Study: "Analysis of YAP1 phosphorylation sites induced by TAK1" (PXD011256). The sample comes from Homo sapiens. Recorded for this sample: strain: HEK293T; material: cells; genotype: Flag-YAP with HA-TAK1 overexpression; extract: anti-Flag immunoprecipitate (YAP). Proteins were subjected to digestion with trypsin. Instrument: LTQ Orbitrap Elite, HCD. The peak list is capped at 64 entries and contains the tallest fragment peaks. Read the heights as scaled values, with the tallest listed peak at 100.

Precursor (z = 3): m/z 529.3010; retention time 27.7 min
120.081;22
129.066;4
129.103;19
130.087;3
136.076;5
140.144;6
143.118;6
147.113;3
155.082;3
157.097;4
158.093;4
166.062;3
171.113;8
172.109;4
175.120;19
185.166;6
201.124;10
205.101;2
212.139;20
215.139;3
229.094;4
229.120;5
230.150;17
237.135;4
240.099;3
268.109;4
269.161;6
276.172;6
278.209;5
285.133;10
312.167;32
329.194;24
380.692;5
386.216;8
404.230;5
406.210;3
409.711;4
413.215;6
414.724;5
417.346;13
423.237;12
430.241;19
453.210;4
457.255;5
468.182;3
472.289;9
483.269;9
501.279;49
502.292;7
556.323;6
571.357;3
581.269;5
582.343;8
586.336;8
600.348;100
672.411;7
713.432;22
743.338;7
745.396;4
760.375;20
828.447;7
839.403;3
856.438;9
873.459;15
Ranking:
  FKQQGGNIIVATPGR (99%)
Mods: none
Precursor mass error: +4.8 ppm
Bonds covered: 9 of 14
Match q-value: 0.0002
Source protein: ATP-dependent RNA helicase DDX55 (DDX55, Q8NHQ9)
Residues: 130-144
Residues the ladder does not order: F1-K2, Q4-N7, P13-G14
Peak annotations: F immonium 120.081 | int VA-CO 143.118 | int PG 155.082 | y1-NH3 158.093 | int VA 171.113 | y1 175.120 | int GGN 229.094 | b2 276.172 | y3-NH3 312.167 | y3 329.194 | b7^2 380.692 | b3-H2O 386.216 | b3 404.230 | y4-NH3 413.215 | y4 430.241 | y5-H2O 483.269 | y5 501.279 | y6-H2O 582.343 | y6 600.348 | y7 713.432 | b7 760.375 | b8-NH3 856.438 | b8 873.459